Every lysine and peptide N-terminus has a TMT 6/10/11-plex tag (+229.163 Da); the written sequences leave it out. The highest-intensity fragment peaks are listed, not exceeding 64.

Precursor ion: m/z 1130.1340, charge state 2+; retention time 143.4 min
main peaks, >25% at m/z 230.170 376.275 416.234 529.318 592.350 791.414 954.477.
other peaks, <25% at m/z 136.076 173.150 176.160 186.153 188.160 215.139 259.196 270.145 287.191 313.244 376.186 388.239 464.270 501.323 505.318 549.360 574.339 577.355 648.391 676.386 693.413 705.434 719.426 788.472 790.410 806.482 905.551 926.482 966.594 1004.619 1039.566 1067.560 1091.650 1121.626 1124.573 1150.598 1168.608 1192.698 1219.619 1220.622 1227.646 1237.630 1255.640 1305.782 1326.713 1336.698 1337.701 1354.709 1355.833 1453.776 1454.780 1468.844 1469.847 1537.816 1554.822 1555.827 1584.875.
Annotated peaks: y1 = 376.275 | y2 = 505.318 | y3 = 592.350 | y4 = 705.434 | y5 = 806.482 | y6 = 905.551 | y7 = 1004.619 | y8 = 1091.650 | y9 = 1192.698 | y10 = 1305.782 | y11 = 1468.844 | b1 = 287.191 | b2 = 416.234 | b3 = 529.318 | b4 = 676.386 | b5 = 791.414 | b6 = 954.477 | b7 = 1067.560 | b8 = 1168.608 | b9 = 1255.640 | b10 = 1354.709 | b11 = 1453.776 | b12 = 1554.822 | y3-H2O = 574.339 | y5-H2O = 788.472 | b8-H2O = 1150.598 | b9-H2O = 1237.630 | b10-H2O = 1336.698 | a1 = 259.196 | a2 = 388.239 | a3 = 501.323 | a4 = 648.391 | a6 = 926.482 | a7 = 1039.566 | a9 = 1227.646 | a10 = 1326.713 | precursor-NH3++ = 1121.626 | int. LT = 215.139 | int. LFD = 376.186 | Imm-Y = 136.076 | tag ion = 230.170 | b10-H2O isotope = 1337.701 | b11 isotope = 1454.780 | y11 isotope = 1469.847 | b12 isotope = 1555.827
What it could be: {"GELFDYLTSVVTLSEK": "very strong"}
Chemical formula: C98[13C]8H169N19[15N]2O32
Calculated monoisotopic mass: 2258.2452 Da
Precursor mass error: +3.7 ppm
Intensity explained: 93%
Bond coverage: 15 of 15
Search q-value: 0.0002
Precursor neutral mass: 2258.253 Da

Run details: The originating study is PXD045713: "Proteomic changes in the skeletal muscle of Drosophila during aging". This sample is of Drosophila melanogaster origin. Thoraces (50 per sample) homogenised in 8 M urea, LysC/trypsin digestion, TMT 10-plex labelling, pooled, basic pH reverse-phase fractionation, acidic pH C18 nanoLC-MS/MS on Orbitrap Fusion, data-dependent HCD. Recorded for this sample: run type: fraction series; strain: w1118; material: thorax (skeletal muscle), male; mixed conditions: age 1 week and 8 weeks; fraction: 11. Proteins were proteolysed with trypsin. Instrument: Orbitrap Fusion (fragmentation by HCD).